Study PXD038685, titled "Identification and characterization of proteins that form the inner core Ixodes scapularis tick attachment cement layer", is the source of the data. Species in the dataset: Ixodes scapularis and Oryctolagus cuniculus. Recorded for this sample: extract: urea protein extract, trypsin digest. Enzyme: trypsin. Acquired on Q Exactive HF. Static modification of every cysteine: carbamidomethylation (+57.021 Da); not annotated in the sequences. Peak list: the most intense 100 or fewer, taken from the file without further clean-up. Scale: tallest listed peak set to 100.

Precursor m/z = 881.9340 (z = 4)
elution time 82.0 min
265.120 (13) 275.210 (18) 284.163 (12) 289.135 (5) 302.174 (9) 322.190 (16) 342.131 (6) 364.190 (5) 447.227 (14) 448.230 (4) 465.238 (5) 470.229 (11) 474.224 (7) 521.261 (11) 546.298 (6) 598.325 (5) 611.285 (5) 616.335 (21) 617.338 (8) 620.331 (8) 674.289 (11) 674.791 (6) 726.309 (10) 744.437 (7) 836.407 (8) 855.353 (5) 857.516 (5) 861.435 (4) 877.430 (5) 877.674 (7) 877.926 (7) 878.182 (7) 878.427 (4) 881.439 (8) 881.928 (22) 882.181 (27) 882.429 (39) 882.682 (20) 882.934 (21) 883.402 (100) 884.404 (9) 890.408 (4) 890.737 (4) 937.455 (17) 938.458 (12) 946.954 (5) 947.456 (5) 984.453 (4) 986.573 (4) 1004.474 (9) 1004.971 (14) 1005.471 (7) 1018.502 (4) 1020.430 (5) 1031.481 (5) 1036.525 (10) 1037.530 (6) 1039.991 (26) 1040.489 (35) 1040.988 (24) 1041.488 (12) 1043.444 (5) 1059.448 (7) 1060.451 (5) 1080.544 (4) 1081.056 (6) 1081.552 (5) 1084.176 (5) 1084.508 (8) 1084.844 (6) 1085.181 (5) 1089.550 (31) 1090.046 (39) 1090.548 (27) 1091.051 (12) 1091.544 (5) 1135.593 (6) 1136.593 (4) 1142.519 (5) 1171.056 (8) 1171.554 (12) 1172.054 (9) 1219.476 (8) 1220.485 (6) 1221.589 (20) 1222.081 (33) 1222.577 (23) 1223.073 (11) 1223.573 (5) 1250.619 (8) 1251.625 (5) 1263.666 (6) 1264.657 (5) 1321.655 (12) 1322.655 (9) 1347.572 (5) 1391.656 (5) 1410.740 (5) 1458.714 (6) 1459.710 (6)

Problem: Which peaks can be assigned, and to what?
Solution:
- 882.429: p++++ 13C2
- 882.181: p++++ 13C
- 881.928: p++++
- 616.335: y5
- 882.682: p++++ 13C3
- 275.210: y2
- 674.289: b11++
- 470.229: int KPED
- 726.309: b6
- 617.338: y5 13C
- 1219.476: b10
- 1084.508: b27+++ 13C
- 877.926: p-NH3++++ 13C
- 1059.448: b9
- 878.182: p-NH3++++ 13C2
- 744.437: y6
- 474.224: b4
- 877.674: p-NH3++++
- 674.791: b11++ 13C
- 342.131: int PED
- 1084.844: b27+++ 13C2
- 1220.485: b10 13C
- 1263.666: y10
- 611.285: b5
- 1084.176: b27+++
- 1347.572: b11
- 1410.740: y11
- 877.430: p-H2O++++
- 1085.181: b27+++ 13C3
- 598.325: y5-H2O
- 1060.451: b9 13C
- 857.516: y7
- 855.353: b7
- 984.453: b17++
- 878.427: p-NH3++++ 13C3

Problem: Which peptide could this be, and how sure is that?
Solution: {"TDKEHDEGFCKPSIVSHFFNYEIKPEDKK": "firm"}
Likely co-fragmented peptide: TVTYVADETGFHADVVTSEVGTESK, 3+, precursor 881.43. Ions: b3 302.174, b4 465.238, y5 521.261, y6 620.331, y8 836.407, y9 937.455, y10 1036.525, y11 1135.593, y12 1250.619, y13 1321.655, y14 1458.714